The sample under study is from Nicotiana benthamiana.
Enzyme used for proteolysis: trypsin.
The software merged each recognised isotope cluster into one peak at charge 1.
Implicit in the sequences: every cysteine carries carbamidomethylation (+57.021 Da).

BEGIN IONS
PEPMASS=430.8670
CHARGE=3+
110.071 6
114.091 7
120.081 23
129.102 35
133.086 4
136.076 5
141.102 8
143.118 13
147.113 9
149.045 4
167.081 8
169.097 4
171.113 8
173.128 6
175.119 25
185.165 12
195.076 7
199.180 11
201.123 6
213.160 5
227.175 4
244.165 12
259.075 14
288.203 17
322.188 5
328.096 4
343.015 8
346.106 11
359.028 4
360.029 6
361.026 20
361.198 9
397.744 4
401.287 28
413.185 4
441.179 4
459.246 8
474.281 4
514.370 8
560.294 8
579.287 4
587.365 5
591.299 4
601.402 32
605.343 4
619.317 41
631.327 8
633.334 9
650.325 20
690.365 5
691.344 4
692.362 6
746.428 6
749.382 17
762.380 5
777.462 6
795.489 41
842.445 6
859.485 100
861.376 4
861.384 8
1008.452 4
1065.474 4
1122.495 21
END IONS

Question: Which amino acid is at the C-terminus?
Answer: Arginine [R].

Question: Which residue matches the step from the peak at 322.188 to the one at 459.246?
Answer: The gap amounts to 137.058; the matching residue is histidine (H) at residue mass 137.059.

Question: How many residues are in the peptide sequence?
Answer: 12 residues.

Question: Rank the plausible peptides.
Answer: APGGFDDATHFR
Match probability: 0.99

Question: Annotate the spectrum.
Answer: 175.12 -> y(1)+, 322.19 -> y(2)+, 459.25 -> y(3)+, 560.29 -> y(4)+, 631.33 -> y(5)+, 861.38 -> y(7)+, 1008.45 -> y(8)+, 1065.47 -> y(9)+, 1122.50 -> y(10)+, 169.10 -> b(2)+, 141.10 -> a(2)+, 110.07 -> imm(H), 120.08 -> imm(F)

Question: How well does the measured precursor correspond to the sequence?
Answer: +0.2 ppm, based on a calculated m/z of 430.8669.

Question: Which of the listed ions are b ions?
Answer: b2.